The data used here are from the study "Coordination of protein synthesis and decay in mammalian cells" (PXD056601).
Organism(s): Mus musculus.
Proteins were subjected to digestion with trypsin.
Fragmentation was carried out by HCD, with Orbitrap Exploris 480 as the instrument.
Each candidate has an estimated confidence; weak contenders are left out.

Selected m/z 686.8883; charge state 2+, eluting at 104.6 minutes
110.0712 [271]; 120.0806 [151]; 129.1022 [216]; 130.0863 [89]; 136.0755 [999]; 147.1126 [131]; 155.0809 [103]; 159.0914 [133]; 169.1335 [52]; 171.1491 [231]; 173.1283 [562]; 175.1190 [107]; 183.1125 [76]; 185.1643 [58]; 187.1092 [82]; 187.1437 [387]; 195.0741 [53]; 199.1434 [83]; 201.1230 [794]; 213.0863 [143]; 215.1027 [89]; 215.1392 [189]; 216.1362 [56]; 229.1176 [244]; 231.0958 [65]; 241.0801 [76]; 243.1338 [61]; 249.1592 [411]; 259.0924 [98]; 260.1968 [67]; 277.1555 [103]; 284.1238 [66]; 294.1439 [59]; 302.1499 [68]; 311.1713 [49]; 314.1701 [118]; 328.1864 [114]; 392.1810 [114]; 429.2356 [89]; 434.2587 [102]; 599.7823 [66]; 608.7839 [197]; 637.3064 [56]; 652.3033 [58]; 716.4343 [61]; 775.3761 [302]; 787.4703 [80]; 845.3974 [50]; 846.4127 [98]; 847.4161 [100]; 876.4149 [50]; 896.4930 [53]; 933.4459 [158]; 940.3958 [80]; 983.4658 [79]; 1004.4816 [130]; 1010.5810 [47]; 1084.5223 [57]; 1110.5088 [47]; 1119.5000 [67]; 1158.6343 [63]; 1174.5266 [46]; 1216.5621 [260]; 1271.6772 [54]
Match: TIEELATQLNLK
How sure: 90%
Other candidates: none
Mods: none
Chemical formula: C60H105N15O21
Error: +0.8 ppm
Matched intensity: 14%
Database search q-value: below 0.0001
Taxon: Mus musculus
Precursor neutral mass: 1371.762 Da
What each peak is: 147.1126 y1, 260.1968 y2, 716.4343 y6, 787.4703 y7, 1158.6343 y10, 215.1392 b2, 129.1022 y1-H2O, 130.0863 y1-NH3, 187.1437 a2